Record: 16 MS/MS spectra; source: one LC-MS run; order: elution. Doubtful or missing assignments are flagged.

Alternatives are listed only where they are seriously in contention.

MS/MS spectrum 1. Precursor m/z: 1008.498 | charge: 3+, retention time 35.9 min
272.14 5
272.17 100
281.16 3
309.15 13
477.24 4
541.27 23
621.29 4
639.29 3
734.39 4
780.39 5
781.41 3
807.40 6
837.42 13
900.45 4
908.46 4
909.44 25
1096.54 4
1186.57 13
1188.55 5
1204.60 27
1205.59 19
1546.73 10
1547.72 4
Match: NPTGTPAPAPASAAPPNPASGTTSAGPAAPGDPR picked at isotope +2
Posterior probability: 0.60
Ion assignments:
y2	272.17
internal PPN	309.15
y5	541.27
y8	780.39
b9	807.40
y9	837.42
y20-H2O^2+	900.45
y10	908.46
y20^2+	909.44
y12	1096.54
b14-H2O	1186.57
b14	1204.60

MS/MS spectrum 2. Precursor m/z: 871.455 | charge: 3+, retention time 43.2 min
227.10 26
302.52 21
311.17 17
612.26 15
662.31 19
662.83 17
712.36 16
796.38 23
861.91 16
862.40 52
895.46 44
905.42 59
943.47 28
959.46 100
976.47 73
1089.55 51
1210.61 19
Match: VATPVNWKQGENVVIAGSVSNDQAK picked at isotope +1
Posterior probability: 0.90
Formula: C113H183N33O38
Residues whose order the peaks leave open: V1-E11, G17-V19, S20-K25
Ion assignments:
internal PVN	311.17
y6	662.31
b12^2+	662.83
b13^2+	712.36
y9	905.42
y10	976.47
y11	1089.55
b11	1210.61

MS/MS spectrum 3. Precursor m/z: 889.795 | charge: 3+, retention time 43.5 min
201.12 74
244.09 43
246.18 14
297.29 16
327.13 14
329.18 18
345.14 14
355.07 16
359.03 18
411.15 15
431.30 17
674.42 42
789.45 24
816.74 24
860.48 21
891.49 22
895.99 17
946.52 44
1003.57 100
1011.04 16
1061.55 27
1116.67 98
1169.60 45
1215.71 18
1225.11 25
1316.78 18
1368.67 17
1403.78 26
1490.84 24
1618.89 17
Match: TVQDTTETATQSSTVILTDTAAGKVK picked at isotope +1
Posterior probability: 0.99
Formula: C111H192N30O45
Residues whose order the peaks leave open: T1-V2, D4-T5, L17-T18, T20-A22, G23-K24, V25-K26
Ion assignments:
b2	201.12
internal QD	244.09
y2	246.18
internal QDT-H2O	327.13
b3	329.18
internal QDT	345.14
y4	431.30
y7	674.42
y8	789.45
y17^2+	860.48
y18^2+	895.99
y19^2+	946.52
y10	1003.57
y20^2+	1011.04
y21^2+	1061.55
y11	1116.67
y23^2+	1169.60
y12	1215.71
y24-NH3^2+	1225.11
y13	1316.78
y15	1490.84
y16	1618.89

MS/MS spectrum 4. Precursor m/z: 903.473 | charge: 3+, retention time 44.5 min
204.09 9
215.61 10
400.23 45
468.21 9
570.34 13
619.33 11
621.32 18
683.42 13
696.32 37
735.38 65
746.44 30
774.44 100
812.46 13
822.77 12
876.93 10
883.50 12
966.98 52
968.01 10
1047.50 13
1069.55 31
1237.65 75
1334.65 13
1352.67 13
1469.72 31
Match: ALAGRHPAPPSADLDPADAAELAVPGAR picked at isotope +2
Posterior probability: 0.90
Formula: C117H188N36O38
Residues whose order the peaks leave open: A1-A8, P9-D13, P16-A17, A23-V24, P25-R28
Ion assignments:
y4	400.23
internal PPSAD	468.21
y6	570.34
y13^2+	619.33
b13^2+	621.32
y7	683.42
b15^2+	735.38
a8	746.44
b8	774.44
y8	812.46
b18^2+	876.93
y9	883.50
y20^2+	966.98
y11	1069.55
y13	1237.65
y14-H2O	1334.65
y14	1352.67
b15	1469.72

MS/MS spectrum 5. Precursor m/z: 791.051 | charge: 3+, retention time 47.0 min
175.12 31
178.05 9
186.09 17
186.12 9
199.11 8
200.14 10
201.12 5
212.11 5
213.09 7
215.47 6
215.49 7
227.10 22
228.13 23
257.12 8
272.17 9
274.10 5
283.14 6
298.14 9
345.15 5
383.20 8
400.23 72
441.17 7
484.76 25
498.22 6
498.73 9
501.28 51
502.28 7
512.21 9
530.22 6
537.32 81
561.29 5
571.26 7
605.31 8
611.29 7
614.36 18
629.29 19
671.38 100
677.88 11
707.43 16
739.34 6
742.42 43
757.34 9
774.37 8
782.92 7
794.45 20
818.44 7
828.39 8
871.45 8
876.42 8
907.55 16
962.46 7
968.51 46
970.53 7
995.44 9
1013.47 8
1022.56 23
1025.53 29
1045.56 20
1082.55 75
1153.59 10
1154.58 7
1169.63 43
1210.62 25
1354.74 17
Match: GGAASDAVGAAAGGFGAGGPEAGLTPQR picked at isotope +1
Posterior probability: 0.99
Formula: C99H156N32O36
Residues whose order the peaks leave open: G1-A3, S5-A7, G9-A10, A11-G14, P26-Q27
Ion assignments:
y1	175.12
b3	186.09
internal TP	199.11
internal PE	227.10
internal AVG	228.13
b4	257.12
internal ASD	274.10
internal AGGP	283.14
internal PEA	298.14
y3-NH3	383.20
y3	400.23
b6-H2O	441.17
y9^2+	484.76
y4	501.28
b7-H2O	512.21
b7	530.22
y5	614.36
b8	629.29
y6	671.38
b10-H2O	739.34
y7	742.42
b10	757.34
y8	871.45
y9	968.51
b14-H2O	995.44
b14	1013.47
y10	1025.53
y11	1082.55
y12	1153.59
y13	1210.62

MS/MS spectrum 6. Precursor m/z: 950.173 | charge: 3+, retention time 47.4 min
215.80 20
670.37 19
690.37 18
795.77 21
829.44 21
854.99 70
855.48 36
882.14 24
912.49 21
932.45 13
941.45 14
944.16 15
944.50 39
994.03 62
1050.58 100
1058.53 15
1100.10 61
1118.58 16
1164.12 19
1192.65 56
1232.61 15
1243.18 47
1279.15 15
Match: GFSATGQVLYDKQIPLRPADVSTVER picked at isotope +1
Posterior probability: 0.90
Formula: C126H203N35O40
Residues whose order the peaks leave open: G1-A4, K12-I14, P15-D20, V21-R26
Ion assignments:
y12^2+	670.37
y6	690.37
y15^2+	854.99
y16^2+	912.49
precursor-NH3^3+	944.16
precursor-NH3^3+ iso1	944.50
y17^2+	994.03
y18^2+	1050.58
y19^2+	1100.10
y20^2+	1164.12
y21^2+	1192.65
y22^2+	1243.18

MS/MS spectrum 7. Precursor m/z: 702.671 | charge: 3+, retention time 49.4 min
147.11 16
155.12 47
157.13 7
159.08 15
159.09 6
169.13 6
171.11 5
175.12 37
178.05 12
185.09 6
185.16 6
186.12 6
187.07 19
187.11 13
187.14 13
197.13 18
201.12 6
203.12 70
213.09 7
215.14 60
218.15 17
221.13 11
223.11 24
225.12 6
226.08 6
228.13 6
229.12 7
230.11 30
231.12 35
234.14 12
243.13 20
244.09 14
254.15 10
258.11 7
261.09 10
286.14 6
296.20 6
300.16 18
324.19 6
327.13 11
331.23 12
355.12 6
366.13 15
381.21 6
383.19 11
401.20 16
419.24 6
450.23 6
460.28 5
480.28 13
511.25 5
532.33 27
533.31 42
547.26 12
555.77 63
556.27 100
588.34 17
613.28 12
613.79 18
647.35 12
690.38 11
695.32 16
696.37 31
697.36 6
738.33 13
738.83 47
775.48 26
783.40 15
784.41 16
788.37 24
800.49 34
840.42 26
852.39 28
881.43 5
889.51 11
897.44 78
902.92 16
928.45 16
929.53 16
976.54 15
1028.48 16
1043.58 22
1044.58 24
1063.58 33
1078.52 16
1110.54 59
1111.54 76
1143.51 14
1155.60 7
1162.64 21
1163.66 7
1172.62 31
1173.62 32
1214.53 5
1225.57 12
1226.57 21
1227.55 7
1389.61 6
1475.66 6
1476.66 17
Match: ADLTGAVSYDPDNHDLMIR picked at isotope +3
Posterior probability: 0.80
Also possible: ADLTGAVSYDPDN[Deamidated]HDLMIR picked at isotope +2, 0.20
The 1 Da shift has two readings: isotope or deamidation.
Ion assignments (best match):
a2	159.08
y1	175.12
b2	187.07
b3	300.16
b4-H2O	383.19
b4	401.20
y3	419.24
b6-H2O	511.25
y4	532.33
y9-NH3^2+	547.26
y9^2+	555.77
y9^2+ iso1	556.27
y10^2+	613.28
y10^2+ iso1	613.79
y5	647.35
y12^2+	738.33
y12^2+ iso1	738.83
y6	784.41
y7-NH3	881.43
y9	1110.54
y9 iso1	1111.54
y10	1225.57
y10 iso1	1226.57
y12	1475.66
y12 iso1	1476.66

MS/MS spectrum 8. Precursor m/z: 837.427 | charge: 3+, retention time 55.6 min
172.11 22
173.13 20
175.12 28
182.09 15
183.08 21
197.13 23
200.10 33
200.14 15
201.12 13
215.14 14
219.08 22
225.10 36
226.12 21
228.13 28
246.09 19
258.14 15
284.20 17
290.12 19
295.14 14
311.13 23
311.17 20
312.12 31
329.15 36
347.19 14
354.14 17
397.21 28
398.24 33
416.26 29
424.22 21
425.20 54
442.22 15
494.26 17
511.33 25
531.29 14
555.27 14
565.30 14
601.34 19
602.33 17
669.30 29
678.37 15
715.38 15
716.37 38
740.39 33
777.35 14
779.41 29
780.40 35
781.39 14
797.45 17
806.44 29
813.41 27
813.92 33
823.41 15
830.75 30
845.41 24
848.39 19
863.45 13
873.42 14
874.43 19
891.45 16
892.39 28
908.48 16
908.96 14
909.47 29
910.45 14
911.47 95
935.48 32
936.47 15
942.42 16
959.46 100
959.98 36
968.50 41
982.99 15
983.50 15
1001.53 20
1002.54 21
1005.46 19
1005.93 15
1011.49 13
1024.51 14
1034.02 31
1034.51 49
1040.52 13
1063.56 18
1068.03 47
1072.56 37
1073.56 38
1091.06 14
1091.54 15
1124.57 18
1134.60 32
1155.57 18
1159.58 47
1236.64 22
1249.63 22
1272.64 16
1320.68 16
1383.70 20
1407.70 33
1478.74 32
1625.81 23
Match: QAEIMNPVFASADAKEGALAFAEK picked at isotope +2
Posterior probability: 0.99
Formula: C111H174N28O36S
Residues whose order the peaks leave open: Q1-A2, P7-V8, G17-A18, A22-K24
Ion assignments:
a2	172.11
b2-H2O	182.09
b2-NH3	183.08
b2	200.10
y2-H2O	258.14
b3-H2O	311.13
internal NPV	311.17
b3-NH3	312.12
b3	329.15
y3	347.19
b4-H2O	424.22
b4-NH3	425.20
b4	442.22
y4	494.26
y5	565.30
b6-H2O	669.30
y6	678.37
y8	806.44
y16^2+	813.41
y16^2+ iso1	813.92
precursor-H2O^3+	830.75
y18^2+	911.47
y9	935.48
y19-NH3^2+	959.98
y19^2+	968.50
y20^2+	1034.02
y10	1063.56
y11	1134.60
y12	1249.63
y13	1320.68
y14	1407.70
y15	1478.74
y16	1625.81

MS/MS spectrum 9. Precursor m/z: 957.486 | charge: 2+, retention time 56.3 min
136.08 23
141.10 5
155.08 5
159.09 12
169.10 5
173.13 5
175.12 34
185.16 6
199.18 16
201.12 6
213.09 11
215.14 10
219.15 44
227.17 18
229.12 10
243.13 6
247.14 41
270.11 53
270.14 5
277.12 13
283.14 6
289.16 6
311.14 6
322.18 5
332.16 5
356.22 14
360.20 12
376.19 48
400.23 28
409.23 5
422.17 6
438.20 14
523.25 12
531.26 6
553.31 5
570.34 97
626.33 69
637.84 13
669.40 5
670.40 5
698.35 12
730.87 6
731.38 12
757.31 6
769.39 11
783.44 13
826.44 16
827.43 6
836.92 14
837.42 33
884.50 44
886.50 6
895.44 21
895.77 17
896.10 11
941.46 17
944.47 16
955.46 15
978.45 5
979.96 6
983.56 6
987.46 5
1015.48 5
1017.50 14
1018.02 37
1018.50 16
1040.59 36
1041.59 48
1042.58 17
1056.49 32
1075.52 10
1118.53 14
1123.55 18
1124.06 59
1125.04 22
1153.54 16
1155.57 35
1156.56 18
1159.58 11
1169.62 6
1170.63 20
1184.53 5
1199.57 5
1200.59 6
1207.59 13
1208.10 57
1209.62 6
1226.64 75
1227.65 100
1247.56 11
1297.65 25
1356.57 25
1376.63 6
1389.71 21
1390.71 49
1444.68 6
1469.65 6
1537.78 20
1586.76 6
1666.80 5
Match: FVEFYGEGVTNVPLANR picked at isotope +2
Posterior probability: 0.99
Formula: C88H130N22O26
Residues whose order the peaks leave open: F1-V2, P13-L14
Ion assignments:
immonium Y	136.08
y1	175.12
a2	219.15
b2	247.14
y2	289.16
y3	360.20
b3	376.19
b4	523.25
y5-NH3	553.31
y5	570.34
y6	669.40
y7	783.44
y8	884.50
y9	983.56
y10	1040.59
y10 iso1	1041.59
y11	1169.62
y11 iso1	1170.63
y12-NH3	1209.62
y12	1226.64
y12 iso1	1227.65
y13	1389.71
y13 iso1	1390.71

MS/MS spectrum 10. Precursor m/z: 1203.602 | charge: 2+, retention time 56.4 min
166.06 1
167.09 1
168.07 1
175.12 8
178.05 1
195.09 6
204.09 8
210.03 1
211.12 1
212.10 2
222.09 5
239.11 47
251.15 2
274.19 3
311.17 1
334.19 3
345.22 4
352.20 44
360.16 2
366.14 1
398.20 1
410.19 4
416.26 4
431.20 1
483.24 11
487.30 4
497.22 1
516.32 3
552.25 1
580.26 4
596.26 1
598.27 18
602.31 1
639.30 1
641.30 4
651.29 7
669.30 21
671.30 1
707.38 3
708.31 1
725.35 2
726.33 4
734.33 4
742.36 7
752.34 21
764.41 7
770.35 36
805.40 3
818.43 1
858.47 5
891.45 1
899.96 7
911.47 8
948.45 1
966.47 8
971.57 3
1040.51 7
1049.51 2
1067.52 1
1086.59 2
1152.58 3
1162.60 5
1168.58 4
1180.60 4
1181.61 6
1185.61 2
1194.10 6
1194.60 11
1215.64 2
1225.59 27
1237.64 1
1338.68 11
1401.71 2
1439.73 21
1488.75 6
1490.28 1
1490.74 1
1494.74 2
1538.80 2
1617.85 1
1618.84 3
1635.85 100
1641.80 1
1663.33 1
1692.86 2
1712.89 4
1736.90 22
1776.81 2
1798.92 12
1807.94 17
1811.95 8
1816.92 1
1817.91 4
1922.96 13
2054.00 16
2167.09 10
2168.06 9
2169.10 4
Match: THLMDATPVTLGQEFGGYAAAVR picked at isotope +1
Posterior probability: 0.99
Formula: C106H165N29O33S
Residues whose order the peaks leave open: G17-Y18
Ion assignments:
y1	175.12
a2	211.12
b2	239.11
internal HL	251.15
y2	274.19
b3-H2O	334.19
y3	345.22
b3	352.20
internal LMD	360.16
y4	416.26
internal LMDA	431.20
b4	483.24
y5	487.30
internal HLMD	497.22
b5-H2O	580.26
b5	598.27
a6	641.30
b6-H2O	651.29
b6	669.30
y7	707.38
a7	742.36
b7-H2O	752.34
y8	764.41
b7	770.35
y16^2+	818.43
y9	911.47
b9-H2O	948.45
b9	966.47
y10	1040.51
b10-H2O	1049.51
b10	1067.52
y22^2+	1152.58
b11-H2O	1162.60
y11	1168.58
b11	1180.60
b11 iso1	1181.61
precursor-H2O^2+	1194.10
precursor-NH3^2+	1194.60
y12	1225.59
y13	1338.68
y14	1439.73
b14	1494.74
y15	1538.80
y16-H2O	1617.85
y16-H2O iso1	1618.84
y16	1635.85
b15	1641.80
y17	1736.90
y18	1807.94
y19	1922.96
y20	2054.00
y21	2167.09

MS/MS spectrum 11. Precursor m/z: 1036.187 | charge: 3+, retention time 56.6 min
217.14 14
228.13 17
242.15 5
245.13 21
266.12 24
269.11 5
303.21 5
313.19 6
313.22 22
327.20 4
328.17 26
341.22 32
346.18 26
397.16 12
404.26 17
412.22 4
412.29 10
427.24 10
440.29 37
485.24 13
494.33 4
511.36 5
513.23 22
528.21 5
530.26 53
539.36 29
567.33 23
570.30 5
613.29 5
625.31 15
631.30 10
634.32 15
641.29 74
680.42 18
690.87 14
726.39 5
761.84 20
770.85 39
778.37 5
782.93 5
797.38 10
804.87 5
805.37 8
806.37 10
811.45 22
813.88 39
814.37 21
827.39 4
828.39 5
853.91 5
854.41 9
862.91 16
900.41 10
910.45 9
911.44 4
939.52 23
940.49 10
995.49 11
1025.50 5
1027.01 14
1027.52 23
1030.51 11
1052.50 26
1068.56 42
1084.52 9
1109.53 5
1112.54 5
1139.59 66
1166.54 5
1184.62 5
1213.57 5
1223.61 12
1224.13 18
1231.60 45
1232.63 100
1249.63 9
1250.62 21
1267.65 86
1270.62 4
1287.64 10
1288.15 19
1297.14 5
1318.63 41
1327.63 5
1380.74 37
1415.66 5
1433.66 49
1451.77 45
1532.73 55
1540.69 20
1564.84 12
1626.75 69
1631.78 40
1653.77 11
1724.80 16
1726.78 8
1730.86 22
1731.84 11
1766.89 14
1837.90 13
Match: IMMHQPSGGIGGTASDIAIQAEQMLYTKR picked at isotope +2
Posterior probability: 0.99
Formula: C132H218N38O42S3
Residues whose order the peaks leave open: I1-M2, M3-H4, P6-I10, T13-A14, S15-D16, M24-L25, K28-R29
Ion assignments:
a2	217.14
internal GGI	228.13
internal IQ	242.15
b2	245.13
internal HQ	266.12
internal MH	269.11
y2	303.21
internal AIQ	313.19
internal MHQ	397.16
y3	404.26
internal PSGGI	412.22
a4	485.24
b4	513.23
internal MMHQ	528.21
y4	567.33
y9^2+	570.30
a5	613.29
y10-H2O^2+	625.31
y10^2+	634.32
b5	641.29
y11^2+	690.87
y12^2+	726.39
b16-H2O^2+	761.84
b16^2+	770.85
y13^2+	782.93
y6	811.45
b17^2+	827.39
b18-H2O^2+	853.91
b18-NH3^2+	854.41
b18^2+	862.91
b19-H2O^2+	910.45
y7	939.52
y19^2+	1027.01
b10	1052.50
y8	1068.56
b11	1109.53
y9	1139.59
b12	1166.54
y24-H2O^2+	1223.61
y24-NH3^2+	1224.13
y24^2+	1232.63
y10-H2O	1249.63
y10-NH3	1250.62
y10	1267.65
y25-H2O^2+	1287.64
y25-NH3^2+	1288.15
y11	1380.74
y12	1451.77
b16	1540.69
y13	1564.84
b17	1653.77
b18	1724.80
y15	1766.89
b19	1837.90

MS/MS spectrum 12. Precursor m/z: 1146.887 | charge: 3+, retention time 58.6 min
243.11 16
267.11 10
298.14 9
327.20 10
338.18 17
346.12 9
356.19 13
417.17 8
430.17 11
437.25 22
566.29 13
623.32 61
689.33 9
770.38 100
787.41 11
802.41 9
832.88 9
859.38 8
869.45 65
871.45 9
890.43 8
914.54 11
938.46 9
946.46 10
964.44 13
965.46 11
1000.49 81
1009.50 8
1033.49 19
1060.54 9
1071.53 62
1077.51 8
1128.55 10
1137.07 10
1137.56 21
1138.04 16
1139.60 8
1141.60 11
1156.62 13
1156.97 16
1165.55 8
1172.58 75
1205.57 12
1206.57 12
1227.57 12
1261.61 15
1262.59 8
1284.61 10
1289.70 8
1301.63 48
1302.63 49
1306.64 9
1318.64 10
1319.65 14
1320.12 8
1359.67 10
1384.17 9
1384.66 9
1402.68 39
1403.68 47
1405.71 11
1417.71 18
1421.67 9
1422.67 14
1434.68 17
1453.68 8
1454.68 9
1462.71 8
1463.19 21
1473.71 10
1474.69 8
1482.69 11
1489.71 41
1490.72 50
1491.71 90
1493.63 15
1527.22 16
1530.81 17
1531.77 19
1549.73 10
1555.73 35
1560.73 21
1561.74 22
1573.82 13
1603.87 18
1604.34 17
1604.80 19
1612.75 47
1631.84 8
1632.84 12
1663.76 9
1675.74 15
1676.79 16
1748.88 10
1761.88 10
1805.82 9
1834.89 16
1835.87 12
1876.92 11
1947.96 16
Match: IVNGAGGTEIARYDLTEDASTETAMVFGEVYR picked at isotope +3
Posterior probability: 0.99
Formula: C148H231N39O53S
Residues whose order the peaks leave open: I1-N3, G4-I10, A11-R12, Y13-D14, Y31-R32
Ion assignments:
internal NGA	243.11
b3	327.20
y2	338.18
internal TED	346.12
y3	437.25
y4	566.29
y5	623.32
y6	770.38
y7	869.45
b18^2+	938.46
b19-NH3^2+	965.46
y8	1000.49
y9	1071.53
b12	1139.60
y10	1172.58
y22^2+	1262.59
y11	1301.63
y11 iso1	1302.63
y12-H2O	1384.66
y12	1402.68
y12 iso1	1403.68
b14	1417.71
y26-H2O^2+	1453.68
y27-NH3^2+	1482.69
y13	1489.71
y13 iso1	1490.72
b29-NH3^2+	1491.71
b15	1530.81
b30^2+	1549.73
y14	1560.73
y14 iso1	1561.74
b16	1631.84
b16 iso1	1632.84
y15	1675.74

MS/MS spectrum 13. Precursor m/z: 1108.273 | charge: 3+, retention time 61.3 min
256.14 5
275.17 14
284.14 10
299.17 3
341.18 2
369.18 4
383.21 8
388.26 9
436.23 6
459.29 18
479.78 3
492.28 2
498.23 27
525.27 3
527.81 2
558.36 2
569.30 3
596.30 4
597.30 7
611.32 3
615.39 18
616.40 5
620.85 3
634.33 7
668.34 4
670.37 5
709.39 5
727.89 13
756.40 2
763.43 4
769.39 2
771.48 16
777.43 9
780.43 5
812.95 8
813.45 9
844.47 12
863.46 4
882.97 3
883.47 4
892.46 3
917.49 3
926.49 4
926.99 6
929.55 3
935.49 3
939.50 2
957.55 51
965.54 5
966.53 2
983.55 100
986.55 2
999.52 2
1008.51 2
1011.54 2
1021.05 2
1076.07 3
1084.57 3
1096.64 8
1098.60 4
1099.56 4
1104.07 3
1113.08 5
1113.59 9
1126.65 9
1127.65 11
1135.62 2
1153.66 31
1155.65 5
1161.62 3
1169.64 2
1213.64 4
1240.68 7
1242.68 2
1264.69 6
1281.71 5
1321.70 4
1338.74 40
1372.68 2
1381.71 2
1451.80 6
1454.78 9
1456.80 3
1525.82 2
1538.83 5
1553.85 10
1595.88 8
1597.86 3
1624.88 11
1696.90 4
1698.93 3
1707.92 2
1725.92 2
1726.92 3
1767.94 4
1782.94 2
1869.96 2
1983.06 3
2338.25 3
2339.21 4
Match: LQGHPTPILPWVDVATGSLGQGLPDGVGVALAGK picked at isotope +2
Posterior probability: 0.99
Formula: C151H242N40O44
Residues whose order the peaks leave open: L1-G3, P5-T6, P7-I8, P24-D25, G26-V27, A32-K34
Ion assignments:
internal PW-CO	256.14
y3	275.17
internal PW	284.14
b3	299.17
internal PDGV	369.18
internal PWV	383.21
y4	388.26
b4	436.23
y5	459.29
y11^2+	492.28
internal PWVD	498.23
internal PDGVGV	525.27
b10^2+	527.81
y6	558.36
internal PWVDV	597.30
y7	615.39
b11^2+	620.85
b6	634.33
internal PWVDVA	668.34
b12^2+	670.37
b13^2+	727.89
y9	771.48
b14^2+	777.43
b15^2+	812.95
b15^2+ iso1	813.45
b8	844.47
b16^2+	863.46
b17-H2O^2+	882.97
b17-NH3^2+	883.47
b18-H2O^2+	926.49
b18-NH3^2+	926.99
a9	929.55
b18^2+	935.49
b9	957.55
y11-H2O	965.54
y11-NH3	966.53
y11	983.55
b20-H2O^2+	1011.54
b21-NH3^2+	1076.07
b21^2+	1084.57
y12	1096.64
b22-H2O^2+	1104.07
b22^2+	1113.08
b22^2+ iso1	1113.59
y13	1153.66
b23^2+	1169.64
b11	1240.68
y14-NH3	1264.69
y14	1281.71
y15-NH3	1321.70
y15	1338.74
y16	1451.80
b13	1454.78
y17	1538.83
b14	1553.85
y18	1595.88
b15	1624.88
y19	1696.90
b16-H2O	1707.92
b16	1725.92
b16 iso1	1726.92
y20	1767.94
b17	1782.94
b18	1869.96
b19	1983.06
b23	2338.25

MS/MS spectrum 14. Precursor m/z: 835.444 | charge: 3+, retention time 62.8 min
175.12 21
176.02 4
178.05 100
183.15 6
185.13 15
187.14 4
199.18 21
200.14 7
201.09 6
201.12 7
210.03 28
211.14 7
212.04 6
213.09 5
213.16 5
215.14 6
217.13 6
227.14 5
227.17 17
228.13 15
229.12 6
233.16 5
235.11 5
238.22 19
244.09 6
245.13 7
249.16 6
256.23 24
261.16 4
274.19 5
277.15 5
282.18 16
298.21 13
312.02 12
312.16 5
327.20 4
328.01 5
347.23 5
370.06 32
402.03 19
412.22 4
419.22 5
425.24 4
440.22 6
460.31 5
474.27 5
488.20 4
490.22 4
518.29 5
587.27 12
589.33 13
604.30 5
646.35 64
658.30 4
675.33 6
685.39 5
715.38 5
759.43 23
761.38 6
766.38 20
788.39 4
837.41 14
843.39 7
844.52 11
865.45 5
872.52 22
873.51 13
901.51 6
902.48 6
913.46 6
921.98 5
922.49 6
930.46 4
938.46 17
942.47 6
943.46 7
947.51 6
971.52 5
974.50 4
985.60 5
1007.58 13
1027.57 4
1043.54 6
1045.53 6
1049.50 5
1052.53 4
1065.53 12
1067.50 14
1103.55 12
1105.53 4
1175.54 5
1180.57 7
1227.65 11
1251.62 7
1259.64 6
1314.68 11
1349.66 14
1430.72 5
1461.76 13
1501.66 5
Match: IIAAAPDVLYYSGYYAELALLSK
Posterior probability: 0.80
Ion assignments:
a2	199.18
b2	227.17
b3	298.21
y3	347.23
y4	460.31
y8	844.52
y9	1007.58
b10	1027.57
y11	1227.65
b12-H2O	1259.64
y12	1314.68

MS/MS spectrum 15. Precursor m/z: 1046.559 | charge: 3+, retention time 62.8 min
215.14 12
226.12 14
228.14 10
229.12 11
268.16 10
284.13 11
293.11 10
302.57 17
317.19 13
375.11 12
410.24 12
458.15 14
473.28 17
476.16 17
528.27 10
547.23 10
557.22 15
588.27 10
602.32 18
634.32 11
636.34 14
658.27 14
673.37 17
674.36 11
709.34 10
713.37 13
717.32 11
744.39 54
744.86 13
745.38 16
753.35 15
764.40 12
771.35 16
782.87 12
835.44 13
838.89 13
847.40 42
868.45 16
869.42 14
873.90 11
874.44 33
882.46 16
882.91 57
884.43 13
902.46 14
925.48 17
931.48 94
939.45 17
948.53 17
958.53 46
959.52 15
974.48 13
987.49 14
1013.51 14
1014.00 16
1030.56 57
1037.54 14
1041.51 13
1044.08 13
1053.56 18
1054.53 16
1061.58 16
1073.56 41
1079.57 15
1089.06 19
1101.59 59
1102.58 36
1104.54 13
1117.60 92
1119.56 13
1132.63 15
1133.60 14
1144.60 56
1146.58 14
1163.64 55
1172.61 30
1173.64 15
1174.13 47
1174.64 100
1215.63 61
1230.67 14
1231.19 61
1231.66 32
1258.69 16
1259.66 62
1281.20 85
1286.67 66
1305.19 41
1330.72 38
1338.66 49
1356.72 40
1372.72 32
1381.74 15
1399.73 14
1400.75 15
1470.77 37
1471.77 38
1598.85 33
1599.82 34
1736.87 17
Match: SDGDTVTLIGAGVTLHQALAAADTLAAEGVAAR picked at isotope +2
Posterior probability: 0.90
Formula: C133H223N39O48
Residues whose order the peaks leave open: S1-G3, G10-A11, G12-L15, T24-L25, G29-V30, A31-R33
Ion assignments:
internal AGV	228.14
y3	317.19
b4	375.11
b5-H2O	458.15
y5	473.28
b5	476.16
y11-H2O^2+	528.27
b6-H2O	557.22
y6	602.32
b7-H2O	658.27
y7	673.37
y8	744.39
b8-H2O	771.35
y18^2+	868.45
b9-H2O	884.43
b9	902.46
b19^2+	925.48
y10	958.53
y30^3+	959.52
y22^2+	1053.56
y11	1073.56
y24^2+	1117.60
y12	1144.60
y25^2+	1174.13
y25^2+ iso1	1174.64
y13	1215.63
y26^2+	1230.67
y27^2+	1281.20
y14	1286.67
y28^2+	1330.72
a15	1372.72
y15-H2O	1381.74
y15	1399.73
b15	1400.75
y16	1470.77
y16 iso1	1471.77
y17	1598.85
b18	1736.87

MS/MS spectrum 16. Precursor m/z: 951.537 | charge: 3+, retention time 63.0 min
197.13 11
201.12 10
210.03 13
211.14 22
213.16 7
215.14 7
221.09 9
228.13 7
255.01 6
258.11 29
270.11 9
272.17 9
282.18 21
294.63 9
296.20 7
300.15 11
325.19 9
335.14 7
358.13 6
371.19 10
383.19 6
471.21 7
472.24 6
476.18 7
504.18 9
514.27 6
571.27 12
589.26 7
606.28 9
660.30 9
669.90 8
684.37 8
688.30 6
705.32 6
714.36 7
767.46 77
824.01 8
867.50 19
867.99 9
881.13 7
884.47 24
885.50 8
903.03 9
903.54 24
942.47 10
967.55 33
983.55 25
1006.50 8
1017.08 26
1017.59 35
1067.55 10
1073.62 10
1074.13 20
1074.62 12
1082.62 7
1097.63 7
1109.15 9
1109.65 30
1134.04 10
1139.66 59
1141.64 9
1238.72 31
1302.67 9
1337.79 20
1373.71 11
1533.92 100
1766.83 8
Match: LADNGYALVEASLPVVVGVVEKINQPR picked at isotope +2
Posterior probability: 0.99
Formula: C128H212N34O39
Residues whose order the peaks leave open: L1-D3, N4-G5, P14-V15, V20-I23, N24-Q25, P26-R27
Ion assignments:
internal PV	197.13
internal SL	201.12
internal LP	211.14
internal LV	213.16
internal GY	221.09
internal IN	228.13
y2	272.17
internal PVV	296.20
b3	300.15
internal NGY	335.14
b5	471.21
y4	514.27
b7-NH3	688.30
b7	705.32
y14^2+	767.46
y15^2+	824.01
y16^2+	867.50
y17^2+	903.03
y18^2+	967.55
y8	983.55
y19^2+	1017.08
y19^2+ iso1	1017.59
y20^2+	1073.62
y20^2+ iso1	1074.13
y9	1082.62
y21^2+	1109.15
y21^2+ iso1	1109.65
y10	1139.66
y11	1238.72
y12	1337.79
y14	1533.92

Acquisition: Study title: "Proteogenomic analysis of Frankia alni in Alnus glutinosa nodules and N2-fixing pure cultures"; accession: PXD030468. Species sampled: Frankia alni. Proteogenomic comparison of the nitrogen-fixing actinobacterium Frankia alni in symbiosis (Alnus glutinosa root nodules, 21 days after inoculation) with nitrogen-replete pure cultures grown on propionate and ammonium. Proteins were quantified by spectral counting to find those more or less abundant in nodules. Recorded for this sample: strain: ACN14a. The protease used was trypsin. Acquisition instrument: Q Exactive HF.